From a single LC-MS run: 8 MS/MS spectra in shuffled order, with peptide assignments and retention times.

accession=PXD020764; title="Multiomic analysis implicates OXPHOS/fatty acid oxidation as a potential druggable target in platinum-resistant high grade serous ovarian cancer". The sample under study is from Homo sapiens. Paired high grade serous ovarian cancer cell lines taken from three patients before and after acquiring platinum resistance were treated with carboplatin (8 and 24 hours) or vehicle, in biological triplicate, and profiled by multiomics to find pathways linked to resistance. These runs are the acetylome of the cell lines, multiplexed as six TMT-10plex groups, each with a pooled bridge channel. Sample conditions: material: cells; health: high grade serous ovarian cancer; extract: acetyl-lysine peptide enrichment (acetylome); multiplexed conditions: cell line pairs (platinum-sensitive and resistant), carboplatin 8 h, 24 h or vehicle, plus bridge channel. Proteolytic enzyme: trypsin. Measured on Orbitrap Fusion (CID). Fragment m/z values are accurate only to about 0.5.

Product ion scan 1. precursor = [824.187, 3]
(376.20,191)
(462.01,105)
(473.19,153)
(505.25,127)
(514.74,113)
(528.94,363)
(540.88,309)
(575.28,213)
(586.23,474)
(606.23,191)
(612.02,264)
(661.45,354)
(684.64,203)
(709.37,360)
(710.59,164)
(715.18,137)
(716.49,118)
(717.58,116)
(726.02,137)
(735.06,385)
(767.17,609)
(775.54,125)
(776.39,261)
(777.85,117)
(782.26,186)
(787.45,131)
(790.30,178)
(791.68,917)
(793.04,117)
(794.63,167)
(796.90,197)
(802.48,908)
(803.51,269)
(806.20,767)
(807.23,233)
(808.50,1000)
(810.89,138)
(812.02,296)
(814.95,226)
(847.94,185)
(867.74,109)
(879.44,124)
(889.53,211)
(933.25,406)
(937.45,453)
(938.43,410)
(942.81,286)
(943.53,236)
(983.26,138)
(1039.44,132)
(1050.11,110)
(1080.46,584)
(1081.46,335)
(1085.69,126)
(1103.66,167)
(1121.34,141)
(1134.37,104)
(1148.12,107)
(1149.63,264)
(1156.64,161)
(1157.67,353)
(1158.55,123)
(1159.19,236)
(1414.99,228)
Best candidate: [TMT6plex]-AAVDLK[TMT6plex]PTLTIIK[Acetyl]TEK[TMT6plex]
Estimated confidence: high, 99%
Peak annotations:
376.20,y1
505.25,y2
606.23,y3
776.39,y4
889.53,y5
1103.66,y7
1414.99,y10
943.53,y12++
1050.11,y14++
586.23,b4
528.94,b6++
684.64,b9++
735.06,b10++
791.68,b11++
847.94,b12++
933.25,b13++
726.02,b10-H2O++
1085.69,y15++ or y7-H2O
Eluted at 98.8 min

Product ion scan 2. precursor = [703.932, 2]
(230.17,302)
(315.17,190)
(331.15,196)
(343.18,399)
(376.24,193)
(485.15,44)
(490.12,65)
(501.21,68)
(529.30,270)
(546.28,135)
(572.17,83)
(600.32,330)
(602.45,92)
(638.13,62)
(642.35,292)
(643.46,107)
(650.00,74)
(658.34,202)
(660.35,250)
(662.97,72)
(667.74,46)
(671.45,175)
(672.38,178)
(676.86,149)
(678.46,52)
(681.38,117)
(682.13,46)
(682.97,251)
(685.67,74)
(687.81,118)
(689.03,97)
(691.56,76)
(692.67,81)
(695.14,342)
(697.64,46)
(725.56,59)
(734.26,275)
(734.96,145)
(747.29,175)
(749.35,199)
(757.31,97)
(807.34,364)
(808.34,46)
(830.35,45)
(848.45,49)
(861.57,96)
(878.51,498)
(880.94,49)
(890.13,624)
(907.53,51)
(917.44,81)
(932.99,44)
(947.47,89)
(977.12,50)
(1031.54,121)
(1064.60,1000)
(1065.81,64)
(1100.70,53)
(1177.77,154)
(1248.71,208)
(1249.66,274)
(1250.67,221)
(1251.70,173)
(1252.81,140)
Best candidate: [TMT6plex]-IWAFNK[Acetyl]K[TMT6plex]
Estimated confidence: high, 99%
Peak annotations:
376.24,y1
546.28,y2
660.35,y3
807.34,y4
878.51,y5
1064.60,y6
343.18,b1
529.30,b2
600.32,b3
747.29,b4
1031.54,b6
642.35,y3-H2O
315.17,a1
501.21,a2
695.14,prec-H2O++
643.46,y3-H2O M+1
808.34,y4 M+1
Eluted at 86.0 min

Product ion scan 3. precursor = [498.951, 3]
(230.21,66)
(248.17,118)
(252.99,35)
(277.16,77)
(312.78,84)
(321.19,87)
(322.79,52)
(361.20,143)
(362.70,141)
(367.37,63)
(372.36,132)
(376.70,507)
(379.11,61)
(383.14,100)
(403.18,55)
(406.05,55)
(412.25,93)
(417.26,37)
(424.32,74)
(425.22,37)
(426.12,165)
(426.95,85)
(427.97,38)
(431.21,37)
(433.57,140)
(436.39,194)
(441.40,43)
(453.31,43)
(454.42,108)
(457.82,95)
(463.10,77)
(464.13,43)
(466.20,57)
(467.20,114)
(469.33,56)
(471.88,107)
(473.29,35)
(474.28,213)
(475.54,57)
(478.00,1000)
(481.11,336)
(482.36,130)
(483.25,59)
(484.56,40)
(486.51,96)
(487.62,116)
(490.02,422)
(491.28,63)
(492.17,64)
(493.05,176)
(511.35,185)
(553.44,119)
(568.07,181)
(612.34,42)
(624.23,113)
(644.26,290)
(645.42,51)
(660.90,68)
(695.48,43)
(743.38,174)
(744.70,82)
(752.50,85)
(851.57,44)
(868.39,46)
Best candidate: [TMT6plex]-HGEAQVK[Acetyl]IWR
Estimated confidence: high, 99%
Peak annotations:
361.20,y2
474.28,y3
644.26,y4
743.38,y5
372.36,y5++
436.39,y6++
471.88,y7++
424.32,b2
553.44,b3
624.23,b4
312.78,b4++
752.50,b5
376.70,b5++
851.57,b6
426.12,b6++
511.35,b7++
568.07,b8++
660.90,b9++
493.05,prec-H2O+++
645.42,y4 M+1
Eluted at 33.5 min

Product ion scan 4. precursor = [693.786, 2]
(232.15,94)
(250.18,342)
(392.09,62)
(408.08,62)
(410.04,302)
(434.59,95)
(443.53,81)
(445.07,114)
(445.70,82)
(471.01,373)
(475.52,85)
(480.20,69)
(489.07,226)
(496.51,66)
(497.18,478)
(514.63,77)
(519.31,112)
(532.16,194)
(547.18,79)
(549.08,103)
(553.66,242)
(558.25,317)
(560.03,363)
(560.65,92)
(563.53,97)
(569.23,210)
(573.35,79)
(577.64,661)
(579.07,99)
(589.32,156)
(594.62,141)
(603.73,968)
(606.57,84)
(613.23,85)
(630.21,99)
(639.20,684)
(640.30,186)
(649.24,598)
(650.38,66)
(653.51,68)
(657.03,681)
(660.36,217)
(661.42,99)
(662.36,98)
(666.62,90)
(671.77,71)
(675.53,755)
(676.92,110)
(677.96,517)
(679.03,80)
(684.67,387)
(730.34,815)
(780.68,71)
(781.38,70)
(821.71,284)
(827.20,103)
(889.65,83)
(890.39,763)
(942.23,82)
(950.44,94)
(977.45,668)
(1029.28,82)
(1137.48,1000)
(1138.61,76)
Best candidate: [TMT6plex]-GASDK[Acetyl]C[Carbamidomethyl]SC[Carbamidomethyl]C[Carbamidomethyl]A
Estimated confidence: high, 99%
Peak annotations:
250.18,y2
410.04,y3
497.18,y4
657.03,y5
827.20,y6
942.23,y7
1029.28,y8
445.07,b3
560.03,b4
730.34,b5
890.39,b6
445.70,b6++
977.45,b7
1137.48,b8
569.23,b8++
649.24,b9++
232.15,y2-H2O
392.09,y3-H2O
532.16,a4
684.67,prec-H2O++
1138.61,b8 M+1
Eluted at 8.8 min

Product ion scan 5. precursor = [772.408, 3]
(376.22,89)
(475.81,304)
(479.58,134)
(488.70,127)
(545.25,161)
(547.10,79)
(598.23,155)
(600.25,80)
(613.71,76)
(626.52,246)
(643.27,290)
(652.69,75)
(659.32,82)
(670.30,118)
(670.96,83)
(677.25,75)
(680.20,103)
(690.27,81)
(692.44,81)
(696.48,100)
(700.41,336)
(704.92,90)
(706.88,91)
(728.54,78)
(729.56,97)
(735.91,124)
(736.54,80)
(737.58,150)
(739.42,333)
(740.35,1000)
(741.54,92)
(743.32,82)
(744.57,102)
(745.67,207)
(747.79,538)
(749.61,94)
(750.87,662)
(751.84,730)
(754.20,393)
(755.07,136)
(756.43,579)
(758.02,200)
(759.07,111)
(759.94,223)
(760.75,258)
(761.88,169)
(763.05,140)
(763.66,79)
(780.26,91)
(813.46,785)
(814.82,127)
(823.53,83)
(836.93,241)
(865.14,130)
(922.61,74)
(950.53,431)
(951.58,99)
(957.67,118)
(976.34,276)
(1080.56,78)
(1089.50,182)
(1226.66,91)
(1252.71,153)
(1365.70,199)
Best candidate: [TMT6plex]-GQNAC[Carbamidomethyl]SEIYIHGLGLAINR
Estimated confidence: high, 99%
Peak annotations:
643.27,y6
756.43,y7
813.46,y8
950.53,y9
475.81,y9++
1226.66,y11
613.71,y11++
670.30,y12++
677.25,y18+++
600.25,b4
976.34,b7
1089.50,b8
1252.71,b9
1365.70,b10
751.84,b11++
780.26,b12++
836.93,b13++
957.67,b16++
739.42,y7-NH3
951.58,y9 M+1
Eluted at 82.9 min

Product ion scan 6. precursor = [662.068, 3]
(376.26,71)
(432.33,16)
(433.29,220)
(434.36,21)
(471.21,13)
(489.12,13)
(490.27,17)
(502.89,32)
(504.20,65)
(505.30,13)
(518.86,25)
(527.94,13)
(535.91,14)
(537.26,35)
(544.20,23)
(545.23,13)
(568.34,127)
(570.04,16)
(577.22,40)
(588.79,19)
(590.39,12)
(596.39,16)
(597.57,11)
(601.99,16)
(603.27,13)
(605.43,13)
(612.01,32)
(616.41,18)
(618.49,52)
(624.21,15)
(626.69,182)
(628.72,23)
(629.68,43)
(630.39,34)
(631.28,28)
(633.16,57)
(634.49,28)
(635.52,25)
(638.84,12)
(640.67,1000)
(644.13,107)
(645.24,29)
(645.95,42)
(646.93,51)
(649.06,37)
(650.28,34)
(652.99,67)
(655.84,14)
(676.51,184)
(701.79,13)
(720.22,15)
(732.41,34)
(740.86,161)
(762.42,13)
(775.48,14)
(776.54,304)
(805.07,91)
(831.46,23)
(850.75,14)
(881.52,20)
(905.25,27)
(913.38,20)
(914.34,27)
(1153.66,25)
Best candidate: [TMT6plex]-QLPSQK[Acetyl]TVVVEAGK[TMT6plex]
Estimated confidence: high, 99%
Peak annotations:
376.26,y1
433.29,y2
504.20,y3
732.41,y5
831.46,y6
568.34,b3
1153.66,b8
577.22,b8++
626.69,b9++
676.51,b10++
740.86,b11++
776.54,b12++
805.07,b13++ or y13-H2O++
434.36,y2 M+1
505.30,y3 M+1
Eluted at 61.5 min

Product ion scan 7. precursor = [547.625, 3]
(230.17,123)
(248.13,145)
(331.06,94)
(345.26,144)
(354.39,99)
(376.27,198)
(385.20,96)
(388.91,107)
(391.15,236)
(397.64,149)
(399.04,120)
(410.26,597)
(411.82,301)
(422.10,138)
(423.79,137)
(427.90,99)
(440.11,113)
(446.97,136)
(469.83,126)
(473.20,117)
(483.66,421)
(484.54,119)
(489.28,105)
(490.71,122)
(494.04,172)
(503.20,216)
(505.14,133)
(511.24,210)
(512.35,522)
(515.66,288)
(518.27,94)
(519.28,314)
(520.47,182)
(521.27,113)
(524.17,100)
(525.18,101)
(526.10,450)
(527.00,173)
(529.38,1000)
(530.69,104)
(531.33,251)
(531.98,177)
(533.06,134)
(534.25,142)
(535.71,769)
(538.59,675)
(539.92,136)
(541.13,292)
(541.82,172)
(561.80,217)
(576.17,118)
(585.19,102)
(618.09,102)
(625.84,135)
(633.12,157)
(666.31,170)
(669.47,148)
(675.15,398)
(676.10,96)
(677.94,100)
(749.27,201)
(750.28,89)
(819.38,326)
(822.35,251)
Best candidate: [TMT6plex]-TGFGGK[Acetyl]FGVQSER
Estimated confidence: high, 99%
Peak annotations:
391.15,y3
519.28,y4
675.15,y6
822.35,y7
411.82,y7++
525.18,y9++
331.06,b1
819.38,b6
410.26,b6++
483.66,b7++
512.35,b8++
561.80,b9++
625.84,b10++
669.47,b11++
541.82,prec-H2O+++
676.10,y6 M+1
Eluted at 52.0 min

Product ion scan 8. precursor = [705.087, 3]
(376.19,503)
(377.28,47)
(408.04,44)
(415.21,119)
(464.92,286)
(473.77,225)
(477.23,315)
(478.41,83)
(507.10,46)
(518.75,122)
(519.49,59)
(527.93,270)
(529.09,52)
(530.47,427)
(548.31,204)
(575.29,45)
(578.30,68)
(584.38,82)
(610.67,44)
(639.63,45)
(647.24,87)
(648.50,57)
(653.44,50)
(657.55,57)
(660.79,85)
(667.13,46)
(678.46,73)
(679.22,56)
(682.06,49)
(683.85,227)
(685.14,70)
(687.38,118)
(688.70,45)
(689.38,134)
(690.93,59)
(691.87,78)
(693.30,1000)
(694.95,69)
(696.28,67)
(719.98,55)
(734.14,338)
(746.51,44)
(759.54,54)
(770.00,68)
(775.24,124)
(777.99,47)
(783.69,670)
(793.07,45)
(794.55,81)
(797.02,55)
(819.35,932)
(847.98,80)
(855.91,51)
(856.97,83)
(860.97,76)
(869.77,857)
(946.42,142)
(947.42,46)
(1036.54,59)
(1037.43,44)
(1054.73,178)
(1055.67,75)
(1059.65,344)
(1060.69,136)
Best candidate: [TMT6plex]-GVFVQSVLPYFVATK[TMT6plex]
Estimated confidence: high, 99%
Peak annotations:
376.19,y1
477.23,y2
548.31,y3
647.24,y4
794.55,y5
1054.73,y7
527.93,y7++
584.38,y8++
946.42,b7
473.77,b7++
1059.65,b8
530.47,b8++
660.79,b10++
734.14,b11++
783.69,b12++
819.35,b13++
869.77,b14++
518.75,y7-H2O++
464.92,b7-H2O++
377.28,y1 M+1
478.41,y2 M+1
947.42,b7 M+1
1055.67,y7 M+1
1060.69,b8 M+1
Eluted at 159.9 min